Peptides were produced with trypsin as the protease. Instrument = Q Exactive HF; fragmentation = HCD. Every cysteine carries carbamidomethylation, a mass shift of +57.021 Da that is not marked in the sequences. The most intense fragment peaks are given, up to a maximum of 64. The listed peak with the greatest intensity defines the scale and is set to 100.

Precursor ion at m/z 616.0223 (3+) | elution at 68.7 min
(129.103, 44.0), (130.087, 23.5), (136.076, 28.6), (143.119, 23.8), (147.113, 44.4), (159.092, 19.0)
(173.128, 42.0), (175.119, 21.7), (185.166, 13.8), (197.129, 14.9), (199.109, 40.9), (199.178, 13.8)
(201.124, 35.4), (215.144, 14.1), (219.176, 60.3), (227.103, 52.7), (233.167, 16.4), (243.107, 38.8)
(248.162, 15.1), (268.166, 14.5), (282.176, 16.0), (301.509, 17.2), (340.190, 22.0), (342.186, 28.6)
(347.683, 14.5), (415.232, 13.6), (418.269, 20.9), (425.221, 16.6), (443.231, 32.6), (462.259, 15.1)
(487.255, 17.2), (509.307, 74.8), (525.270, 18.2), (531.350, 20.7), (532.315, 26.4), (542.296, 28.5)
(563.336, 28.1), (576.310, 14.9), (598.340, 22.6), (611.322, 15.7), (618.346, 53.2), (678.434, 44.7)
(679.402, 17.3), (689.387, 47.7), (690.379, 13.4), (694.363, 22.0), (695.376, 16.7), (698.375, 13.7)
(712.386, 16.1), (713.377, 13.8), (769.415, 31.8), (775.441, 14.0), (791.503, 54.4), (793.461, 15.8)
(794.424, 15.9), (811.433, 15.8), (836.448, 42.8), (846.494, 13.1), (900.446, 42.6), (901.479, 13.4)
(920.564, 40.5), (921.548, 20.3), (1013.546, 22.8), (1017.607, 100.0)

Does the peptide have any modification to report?
None to report.

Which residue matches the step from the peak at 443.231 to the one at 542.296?
For a gap of 99.065, the match is valine (V), with residue mass 99.068.

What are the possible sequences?
TVNQVTSVPELFLTAVK
Chance of being right: 99%

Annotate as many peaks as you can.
{"147.113": "y1", "418.269": "y4", "531.350": "y5", "678.434": "y6", "791.503": "y7", "920.564": "y8", "1017.607": "y9", "509.307": "y9²⁺", "201.124": "b2", "443.231": "b4", "542.296": "b5", "129.103": "y1-H2O", "130.087": "y1-NH3", "425.221": "b4-H2O", "525.270": "b5-NH3", "811.433": "b8-H2O", "173.128": "a2", "415.232": "a4", "340.190": "internal PEL", "487.255": "internal PELF"}

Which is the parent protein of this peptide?
Presequence protease, mitochondrial (PITRM1, Q5JRX3), residues 50 to 66.

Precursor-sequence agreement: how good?
The deviation from the calculated m/z of 616.0155 is +11.0 ppm.

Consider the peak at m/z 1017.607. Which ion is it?
m/z 1017.607, ion y9, the last 9 residues (PELFLTAVK), charge 1+.

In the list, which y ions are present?
y1, y4, y5, y6, y7, y8 and y9.